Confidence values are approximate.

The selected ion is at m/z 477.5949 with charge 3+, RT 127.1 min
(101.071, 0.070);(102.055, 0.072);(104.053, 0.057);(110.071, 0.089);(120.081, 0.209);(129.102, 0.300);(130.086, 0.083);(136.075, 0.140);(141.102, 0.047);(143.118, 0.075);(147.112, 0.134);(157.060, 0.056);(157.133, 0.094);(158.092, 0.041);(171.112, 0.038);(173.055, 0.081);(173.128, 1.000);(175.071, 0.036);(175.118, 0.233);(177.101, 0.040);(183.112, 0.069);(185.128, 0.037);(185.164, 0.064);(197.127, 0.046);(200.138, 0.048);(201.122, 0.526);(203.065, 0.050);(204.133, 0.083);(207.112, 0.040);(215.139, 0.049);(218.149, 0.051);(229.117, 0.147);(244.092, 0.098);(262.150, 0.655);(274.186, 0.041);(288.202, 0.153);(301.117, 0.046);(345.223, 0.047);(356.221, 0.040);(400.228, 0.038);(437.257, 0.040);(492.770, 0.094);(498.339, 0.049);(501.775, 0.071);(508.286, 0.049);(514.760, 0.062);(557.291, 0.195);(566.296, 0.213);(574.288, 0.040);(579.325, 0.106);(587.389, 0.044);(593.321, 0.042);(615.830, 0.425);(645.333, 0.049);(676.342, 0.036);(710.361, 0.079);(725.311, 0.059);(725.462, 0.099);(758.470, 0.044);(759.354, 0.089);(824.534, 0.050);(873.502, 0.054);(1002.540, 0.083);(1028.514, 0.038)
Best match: SLVEEDK(cam)LELAK
Chance of being right: 0.55
Other candidates: SLVEEDKLE(cam)LAK (confidence 0.15)
Too few site-determining ions to place the modification firmly.
Assigned peaks (first sequence): 173.128 (a2), 201.122 (b2), 615.830 (y10^2), 129.102 (y1-H2O), 566.296 (y9^2), 557.291 (y9-H2O^2), 229.117 (int VE), 147.112 (y1), 157.133 (int LA-CO), 492.770 (y8-H2O^2), 130.086 (y1-NH3), 1002.540 (y8), 102.055 (Imm-E), 501.775 (y8^2), 183.112 (b2-H2O), 873.502 (y7), 218.149 (y2), 200.138 (y2-H2O), 758.470 (y6), 437.257 (y7^2), 185.128 (int LA)

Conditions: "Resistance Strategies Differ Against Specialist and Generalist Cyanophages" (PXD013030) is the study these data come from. Experimental condition: organism: Synechococcus; treatment: cyanophage infection. The peptides come from proteins digested with trypsin. These are HCD spectra acquired on Q Exactive.